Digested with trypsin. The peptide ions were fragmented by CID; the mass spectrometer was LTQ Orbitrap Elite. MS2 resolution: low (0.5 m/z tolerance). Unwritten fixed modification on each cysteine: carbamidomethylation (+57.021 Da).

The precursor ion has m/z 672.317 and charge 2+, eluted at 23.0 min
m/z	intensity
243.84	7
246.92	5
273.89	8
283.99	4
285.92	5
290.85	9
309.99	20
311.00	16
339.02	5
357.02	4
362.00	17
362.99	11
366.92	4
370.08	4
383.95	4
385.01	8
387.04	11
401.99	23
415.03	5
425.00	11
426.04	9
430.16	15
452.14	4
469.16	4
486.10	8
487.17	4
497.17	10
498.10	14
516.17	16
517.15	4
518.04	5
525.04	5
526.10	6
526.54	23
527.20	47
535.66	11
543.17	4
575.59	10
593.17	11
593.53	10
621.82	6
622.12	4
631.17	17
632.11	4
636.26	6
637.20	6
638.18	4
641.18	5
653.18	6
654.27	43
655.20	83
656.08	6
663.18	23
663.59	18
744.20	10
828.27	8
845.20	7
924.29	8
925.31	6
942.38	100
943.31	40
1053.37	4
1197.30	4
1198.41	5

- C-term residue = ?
  K, that is, lysine.

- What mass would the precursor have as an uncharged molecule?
  In daltons, 1342.619, from (m/z − 1.00728) × 2.

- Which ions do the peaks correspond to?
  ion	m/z
y2	283.99
y3	415.03
y4	516.17
y5	631.17
y6	744.20
y8	942.38
y9^2	535.66
y10^2	593.17
y11^2	621.82
b3	273.89
b4	401.99
b8	828.27
b11	1197.30
y4-H2O	498.10
y8-H2O	924.29
y9-NH3	1053.37
b4-NH3	385.01
parent-H2O^2	663.18
y4+i	517.15
y5+i	632.11
y8+i	943.31

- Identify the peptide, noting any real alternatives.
  TGDQPTLDTMHK
ID confidence: 0.99

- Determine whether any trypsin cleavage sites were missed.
  Zero.

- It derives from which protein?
  Glyceraldehyde-3-phosphate dehydrogenase (B5P46_16110, A0A4Q1U0G1, Rhizobium leguminosarum), residues 184 to 195; the same sequence is also encoded elsewhere (other genes: 7).

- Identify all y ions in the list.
  y2, y3, y4, y5, y6, y8, y9, y10 and y11.